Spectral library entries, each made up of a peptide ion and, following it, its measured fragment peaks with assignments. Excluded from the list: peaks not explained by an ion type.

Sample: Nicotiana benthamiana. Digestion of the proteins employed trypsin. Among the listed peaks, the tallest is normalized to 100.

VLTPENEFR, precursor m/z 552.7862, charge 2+
314.205 / 2 b3, 341.146 / 3 internal PEN, 438.200 / 5 y7-NH3 2+, 446.705 / 4 y7 2+, 451.221 / 2 y3, 544.279 / 6 p-NH3 2+
676.300 / 8 y5-H2O, 694.320 / 14 y5, 774.334 / 2 y6-NH3, 791.365 / 100 y6, 875.381 / 2 y7-NH3, 892.412 / 19 y7
1005.500 / 5 y8
Match probability: 0.99

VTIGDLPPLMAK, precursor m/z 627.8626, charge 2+
296.195 / 9 b3-H2O, 486.257 / 7 b5, 559.318 / 10 y5, 599.334 / 9 b6, 656.378 / 100 y6, 769.470 / 32 y7
941.514 / 93 y9, 1054.596 / 62 y10, 1155.660 / 5 y11, 1156.672 / 7 y11 isotope
Match probability: 0.99

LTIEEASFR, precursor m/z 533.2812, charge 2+
305.160 / 3 y2-NH3, 310.209 / 14 b3-H2O, 457.265 / 4 b4, 476.740 / 14 y8 2+, 480.254 / 22 y4, 524.281 / 4 p-H2O 2+
586.301 / 3 b5, 609.300 / 52 y5, 639.336 / 8 b6-H2O, 721.321 / 7 y6-NH3, 738.341 / 35 y6, 851.428 / 100 y7
934.456 / 9 y8-H2O, 952.480 / 8 y8
Match probability: 0.99

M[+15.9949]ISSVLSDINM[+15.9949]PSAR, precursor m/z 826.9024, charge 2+
435.193 / 29 b4, 516.248 / 100 b5-H2O, 534.258 / 51 b5, 577.272 / 85 y5, 629.336 / 25 b6-H2O, 687.845 / 14 y13-H2O 2+
691.319 / 61 y6, 740.402 / 23 y7-CH4SO, 786.402 / 20 y7-H2O, 817.905 / 23 p-H2O 2+, 919.434 / 62 y8, 988.443 / 33 y9-H2O
1006.471 / 84 y9, 1119.548 / 99 y10, 1305.646 / 25 y12, 1392.687 / 14 y13
Match probability: 0.98